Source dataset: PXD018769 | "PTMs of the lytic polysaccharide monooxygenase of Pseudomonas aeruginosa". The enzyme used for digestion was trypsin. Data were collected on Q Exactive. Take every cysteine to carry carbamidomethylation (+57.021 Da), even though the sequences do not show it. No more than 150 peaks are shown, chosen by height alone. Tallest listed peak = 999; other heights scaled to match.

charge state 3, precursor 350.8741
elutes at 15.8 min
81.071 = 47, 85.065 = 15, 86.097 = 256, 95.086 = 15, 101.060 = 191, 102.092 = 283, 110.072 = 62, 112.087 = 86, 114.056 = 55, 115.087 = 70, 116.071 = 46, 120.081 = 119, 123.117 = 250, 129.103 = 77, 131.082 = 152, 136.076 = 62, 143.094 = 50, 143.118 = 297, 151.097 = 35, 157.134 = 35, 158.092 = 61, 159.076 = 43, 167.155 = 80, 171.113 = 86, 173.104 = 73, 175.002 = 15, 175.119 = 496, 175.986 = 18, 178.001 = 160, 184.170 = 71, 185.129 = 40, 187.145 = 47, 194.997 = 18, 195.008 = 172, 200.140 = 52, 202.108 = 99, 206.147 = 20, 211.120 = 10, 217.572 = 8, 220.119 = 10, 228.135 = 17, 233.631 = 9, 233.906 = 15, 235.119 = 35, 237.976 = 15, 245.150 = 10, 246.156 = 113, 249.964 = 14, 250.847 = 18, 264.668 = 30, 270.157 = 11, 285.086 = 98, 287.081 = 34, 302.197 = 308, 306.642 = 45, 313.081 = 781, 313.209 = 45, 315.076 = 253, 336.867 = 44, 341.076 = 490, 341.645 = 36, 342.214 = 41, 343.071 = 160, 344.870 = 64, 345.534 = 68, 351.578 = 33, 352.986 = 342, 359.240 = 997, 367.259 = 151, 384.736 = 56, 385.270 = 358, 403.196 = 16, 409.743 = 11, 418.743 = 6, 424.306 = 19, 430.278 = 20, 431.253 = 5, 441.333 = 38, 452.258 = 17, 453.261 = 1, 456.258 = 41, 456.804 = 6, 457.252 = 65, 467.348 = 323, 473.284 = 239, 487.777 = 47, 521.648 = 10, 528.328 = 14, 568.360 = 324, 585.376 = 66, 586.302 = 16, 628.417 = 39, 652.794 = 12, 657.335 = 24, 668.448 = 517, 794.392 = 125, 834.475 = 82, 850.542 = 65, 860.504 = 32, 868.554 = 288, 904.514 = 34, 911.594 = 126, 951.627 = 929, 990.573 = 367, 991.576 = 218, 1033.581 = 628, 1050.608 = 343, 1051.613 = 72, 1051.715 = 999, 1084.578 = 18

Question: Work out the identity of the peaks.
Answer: y1 at 175.12; y2 at 246.16; y3 at 359.24; b2 at 171.11; b3 at 228.14; y1-NH3 at 158.09; y3-NH3 at 342.21; a2 at 143.12; a3 at 200.14; p-H2O(3+) at 344.87; p at 1050.61; Imm-L/I at 86.10; Imm-H at 110.07; Imm-R-NH3 at 112.09; p M+1 at 1051.61

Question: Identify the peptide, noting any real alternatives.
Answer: {"IGGIDHVLAR": "90%"}